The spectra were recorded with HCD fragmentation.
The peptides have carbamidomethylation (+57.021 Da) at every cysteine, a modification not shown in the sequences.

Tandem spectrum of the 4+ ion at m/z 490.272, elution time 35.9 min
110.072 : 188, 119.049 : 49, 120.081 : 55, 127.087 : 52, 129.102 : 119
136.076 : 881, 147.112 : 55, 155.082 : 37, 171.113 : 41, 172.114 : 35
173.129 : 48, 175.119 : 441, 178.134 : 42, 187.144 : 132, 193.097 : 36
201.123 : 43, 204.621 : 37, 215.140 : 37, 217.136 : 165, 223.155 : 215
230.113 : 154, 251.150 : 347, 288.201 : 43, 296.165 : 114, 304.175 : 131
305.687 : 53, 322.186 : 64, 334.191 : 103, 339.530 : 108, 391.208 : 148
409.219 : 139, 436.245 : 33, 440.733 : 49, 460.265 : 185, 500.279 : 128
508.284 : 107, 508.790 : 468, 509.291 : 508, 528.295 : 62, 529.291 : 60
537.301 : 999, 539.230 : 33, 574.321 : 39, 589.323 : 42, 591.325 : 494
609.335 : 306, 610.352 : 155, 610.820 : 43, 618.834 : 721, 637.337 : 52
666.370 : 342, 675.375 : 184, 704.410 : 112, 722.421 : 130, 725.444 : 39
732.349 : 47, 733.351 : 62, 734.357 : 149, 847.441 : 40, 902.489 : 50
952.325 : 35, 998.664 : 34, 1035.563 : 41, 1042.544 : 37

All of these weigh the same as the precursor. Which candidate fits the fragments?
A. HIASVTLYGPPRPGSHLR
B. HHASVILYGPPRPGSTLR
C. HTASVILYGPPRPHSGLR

(A)

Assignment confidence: 99%
Peak annotations:
110.072	H immonium
127.087	internal GP-CO
136.076	Y immonium
155.082	internal GP
173.129	internal VT-CO
175.119	y1
187.144	internal TL-CO
201.123	internal VT
204.621	y3-NH3 2+
215.140	internal TL
223.155	a2
251.150	b2
288.201	y2
296.165	b6-H2O 2+
304.175	b3-H2O
322.186	b3
339.530	y9 3+
391.208	b4-H2O
409.219	b4
460.265	y8 2+
500.279	y9-NH3 2+
508.284	b5
508.790	y9 2+
509.291	y9 2+ iso1
528.295	y10-H2O 2+
537.301	y10 2+
591.325	b6-H2O
609.335	b6
618.834	y11 2+
666.370	y6
675.375	y12 2+
704.410	b7-H2O
722.421	b7
902.489	y8-NH3